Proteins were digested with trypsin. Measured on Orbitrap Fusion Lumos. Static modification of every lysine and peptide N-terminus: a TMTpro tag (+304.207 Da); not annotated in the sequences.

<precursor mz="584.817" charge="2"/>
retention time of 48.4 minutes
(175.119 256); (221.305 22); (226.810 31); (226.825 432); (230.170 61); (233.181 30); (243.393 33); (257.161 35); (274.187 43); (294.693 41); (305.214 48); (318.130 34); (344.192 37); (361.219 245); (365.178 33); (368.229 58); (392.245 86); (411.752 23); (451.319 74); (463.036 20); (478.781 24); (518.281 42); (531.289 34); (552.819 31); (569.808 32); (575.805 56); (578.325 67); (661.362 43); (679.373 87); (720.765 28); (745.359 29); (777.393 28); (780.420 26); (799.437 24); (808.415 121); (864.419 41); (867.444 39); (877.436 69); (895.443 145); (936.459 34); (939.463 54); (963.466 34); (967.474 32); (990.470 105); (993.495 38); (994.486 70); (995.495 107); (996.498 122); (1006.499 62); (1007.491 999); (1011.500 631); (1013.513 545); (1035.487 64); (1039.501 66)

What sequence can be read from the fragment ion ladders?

Neutral mass 1167.619 Da (precursor m/z 584.817, 2+).

From the C-terminus, the y series, with water plus one proton (19.018) as its origin:
y1 175.119: +156.101 = R
y2 274.187: +99.068 = V
y3 361.219: +87.032 = S
y(n) 777.393: +416.174 = an unresolved gap
Last y ion to MH+: 391.23 = S with the terminal +304.21

Here is the b series, read from the N-terminus and starting from a proton (1.007):
b1 392.245: +391.238 = S with the terminal +304.21
b2 578.325: +186.080 = W
b3 679.373: +101.048 = T
b4 808.415: +129.042 = E
b5 895.443: +87.028 = S
Spacing between the final b ion and MH+ minus water: 255.17 = possibly R + V (order not shown)

Peptide match SWTESVR; calc. mass 1167.621 Da.

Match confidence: very high
Fragment matches:
y1 175.12
y2 274.19
y3 361.22
y6 777.39
b1 392.25
b2 578.33
b3 679.37
b4 808.42
b5 895.44
y2-NH3 257.16
y3-NH3 344.19
b3-H2O 661.36
b5-H2O 877.44
a4 780.42
TES internal 318.13
cleaved tag 305.21